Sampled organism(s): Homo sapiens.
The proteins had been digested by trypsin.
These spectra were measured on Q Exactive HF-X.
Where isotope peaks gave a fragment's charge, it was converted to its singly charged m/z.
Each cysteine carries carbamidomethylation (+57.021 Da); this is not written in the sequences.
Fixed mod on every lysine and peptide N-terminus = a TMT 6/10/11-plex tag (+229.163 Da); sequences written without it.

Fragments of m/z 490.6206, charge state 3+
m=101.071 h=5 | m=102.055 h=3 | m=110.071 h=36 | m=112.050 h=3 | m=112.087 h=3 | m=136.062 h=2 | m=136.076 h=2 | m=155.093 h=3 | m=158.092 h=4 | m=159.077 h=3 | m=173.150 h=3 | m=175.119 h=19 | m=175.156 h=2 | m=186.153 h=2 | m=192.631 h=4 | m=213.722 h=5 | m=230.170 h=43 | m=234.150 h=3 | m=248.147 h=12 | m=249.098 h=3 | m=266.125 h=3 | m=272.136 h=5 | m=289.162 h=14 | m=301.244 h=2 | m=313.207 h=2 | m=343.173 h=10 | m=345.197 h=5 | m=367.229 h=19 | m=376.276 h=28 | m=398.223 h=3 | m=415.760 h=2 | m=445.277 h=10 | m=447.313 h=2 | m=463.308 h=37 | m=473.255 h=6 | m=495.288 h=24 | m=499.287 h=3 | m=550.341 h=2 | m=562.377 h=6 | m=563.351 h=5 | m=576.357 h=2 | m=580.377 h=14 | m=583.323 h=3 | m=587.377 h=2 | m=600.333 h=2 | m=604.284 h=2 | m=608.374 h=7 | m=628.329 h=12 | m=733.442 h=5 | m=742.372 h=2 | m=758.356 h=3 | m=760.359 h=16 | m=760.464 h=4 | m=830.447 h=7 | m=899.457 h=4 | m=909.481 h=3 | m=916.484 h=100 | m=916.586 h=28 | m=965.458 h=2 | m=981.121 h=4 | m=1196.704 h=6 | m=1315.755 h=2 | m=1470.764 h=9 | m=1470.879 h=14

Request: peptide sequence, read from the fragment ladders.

The 3+ precursor ion, m/z 490.6206, has neutral mass 1468.840 Da.

Reading from the C-terminal end, the y series starts at water plus a proton (19.018):
y1 376.276: +357.258 = K(+229.16)
y2 463.308: +87.032 = S
y3 562.377: +99.069 = V
y5 733.442: +171.065 = tentatively G + N, order unknown
Difference between MH+ and the last y ion: 736.41 = unidentified residues

Take a proton (1.007) as the start and read the b series from the N-terminus:
b1 367.229: +366.222 = H with the terminal +229.16
b2 495.288: +128.059 = Q
b3 608.374: +113.086 = L/I

Joining the ladders at b 608.374 and y 733.442: 129.04 = E

Reading, N- to C-terminus: HQLE{171.065}VSK (unresolved stretches are given as masses). Leu and Ile weigh the same, so both are written L.

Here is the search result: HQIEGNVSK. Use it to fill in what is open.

171.065 = GN (calculated 171.064)
The peptide's calculated mass is 1468.840 Da.

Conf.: almost certain
Fragment annotation: whole tag (230.170), y2 (463.308), imm(H) (110.071), y1 (376.276), b2 (495.288), b1 (367.229), a3 (580.377), b2++ (248.147), b3 (608.374), y3 (562.377), imm(Q) (101.071), y5 (733.442), imm(E) (102.055)